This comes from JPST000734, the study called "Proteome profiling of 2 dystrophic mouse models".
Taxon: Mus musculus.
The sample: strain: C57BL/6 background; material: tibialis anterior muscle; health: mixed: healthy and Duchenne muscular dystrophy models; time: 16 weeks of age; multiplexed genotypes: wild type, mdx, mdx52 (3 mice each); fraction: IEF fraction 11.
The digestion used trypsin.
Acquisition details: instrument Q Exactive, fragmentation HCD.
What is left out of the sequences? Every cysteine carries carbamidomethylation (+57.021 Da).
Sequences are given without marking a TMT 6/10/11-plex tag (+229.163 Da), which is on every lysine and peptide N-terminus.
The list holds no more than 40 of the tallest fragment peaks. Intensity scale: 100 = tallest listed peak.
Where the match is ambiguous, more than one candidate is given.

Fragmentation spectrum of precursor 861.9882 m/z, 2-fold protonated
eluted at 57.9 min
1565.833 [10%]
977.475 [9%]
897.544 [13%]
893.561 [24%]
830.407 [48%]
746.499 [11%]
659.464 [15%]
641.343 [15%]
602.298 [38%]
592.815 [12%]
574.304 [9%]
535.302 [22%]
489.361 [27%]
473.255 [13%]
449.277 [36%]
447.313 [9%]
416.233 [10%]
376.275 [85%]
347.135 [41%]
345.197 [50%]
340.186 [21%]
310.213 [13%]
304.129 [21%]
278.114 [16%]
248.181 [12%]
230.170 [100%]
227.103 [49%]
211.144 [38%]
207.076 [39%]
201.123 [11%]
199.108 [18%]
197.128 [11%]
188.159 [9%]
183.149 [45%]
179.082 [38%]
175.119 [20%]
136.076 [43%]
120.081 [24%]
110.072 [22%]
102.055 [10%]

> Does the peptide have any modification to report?
No, nothing to report.

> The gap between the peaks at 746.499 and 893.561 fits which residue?
The spacing comes out at 147.062. That corresponds to phenylalanine (F), residue mass 147.068.

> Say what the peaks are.
y1 +K 376.275, y2 +L 489.361, y4 +GL 659.464, y5 +S 746.499, y6 +F 893.561, b1 +D 345.197, b2 +A 416.233, b3 +G 473.255, b4 +E 602.298, b6 +LD 830.407, b7 +F 977.475, a4 574.304, immonium E 102.055, immonium F 120.081, cleaved tag 230.170

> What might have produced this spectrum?
1) DAGELDFSGLLK | 0.99

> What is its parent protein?
Myosin-binding protein C, fast-type (Mybpc2, Q5XKE0), residues 174 to 185 (other genes whose proteins hold it: 1).

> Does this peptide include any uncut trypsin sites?
None were missed.

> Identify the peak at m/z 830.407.
It is b6 at m/z 830.407: the first 6 residues (DAGELD), charge 1+.

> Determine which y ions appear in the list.
y1, y2, y4, y5 and y6.